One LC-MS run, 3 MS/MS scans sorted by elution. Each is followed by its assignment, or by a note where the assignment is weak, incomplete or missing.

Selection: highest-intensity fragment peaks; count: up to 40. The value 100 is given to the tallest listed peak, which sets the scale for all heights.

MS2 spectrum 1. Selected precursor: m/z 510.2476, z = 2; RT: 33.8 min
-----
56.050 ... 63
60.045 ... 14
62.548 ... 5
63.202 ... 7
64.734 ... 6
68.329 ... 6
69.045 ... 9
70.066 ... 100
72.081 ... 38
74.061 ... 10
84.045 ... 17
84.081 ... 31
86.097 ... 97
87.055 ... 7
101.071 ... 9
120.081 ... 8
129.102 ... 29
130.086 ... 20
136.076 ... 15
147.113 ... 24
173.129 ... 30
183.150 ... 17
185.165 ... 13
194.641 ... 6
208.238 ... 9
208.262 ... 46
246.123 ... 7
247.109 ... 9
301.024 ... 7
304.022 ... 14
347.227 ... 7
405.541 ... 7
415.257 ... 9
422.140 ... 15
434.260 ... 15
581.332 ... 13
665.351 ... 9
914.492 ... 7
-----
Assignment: no confident match
Neutral mass: 1018.481 Da

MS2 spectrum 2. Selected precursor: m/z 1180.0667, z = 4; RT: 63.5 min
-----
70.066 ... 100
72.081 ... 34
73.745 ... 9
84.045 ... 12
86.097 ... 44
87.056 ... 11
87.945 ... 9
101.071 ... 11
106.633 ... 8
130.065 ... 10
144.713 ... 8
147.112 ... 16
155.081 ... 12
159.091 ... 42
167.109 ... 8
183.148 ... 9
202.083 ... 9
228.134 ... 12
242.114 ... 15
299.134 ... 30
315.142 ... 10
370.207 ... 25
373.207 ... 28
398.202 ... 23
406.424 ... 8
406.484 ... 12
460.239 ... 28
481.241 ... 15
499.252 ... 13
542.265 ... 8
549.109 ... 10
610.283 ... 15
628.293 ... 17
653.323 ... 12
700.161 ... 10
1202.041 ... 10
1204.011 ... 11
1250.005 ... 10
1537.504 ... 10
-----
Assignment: no confident match
Neutral mass: 4716.238 Da

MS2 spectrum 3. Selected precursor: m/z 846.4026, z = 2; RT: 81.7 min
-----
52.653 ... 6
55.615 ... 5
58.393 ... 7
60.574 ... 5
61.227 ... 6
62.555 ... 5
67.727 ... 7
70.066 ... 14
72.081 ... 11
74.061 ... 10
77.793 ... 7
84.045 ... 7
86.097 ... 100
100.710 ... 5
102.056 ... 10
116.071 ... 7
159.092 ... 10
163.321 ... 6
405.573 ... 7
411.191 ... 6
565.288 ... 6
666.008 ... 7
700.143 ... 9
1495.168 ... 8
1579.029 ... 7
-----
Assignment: not identified
Neutral mass: 1690.791 Da

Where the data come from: Origin (species): Homo sapiens. The study asks how polyphosphate (polyP) controls nuclear speckle assembly in human cells. Proximity labelling adapted from Biotinylation by Antibody Recognition (BAR) was used in a human kidney cell line with a polyP-binding domain (PPBD) probe or an SRRM2 antibody, against controls, to find proteins near polyP and SRRM2. Experimental condition: material: kidney cell line; extract: streptavidin pull-down of biotinylated proteins. Peptides were produced with trypsin as the protease. The instrument used was Q Exactive HF.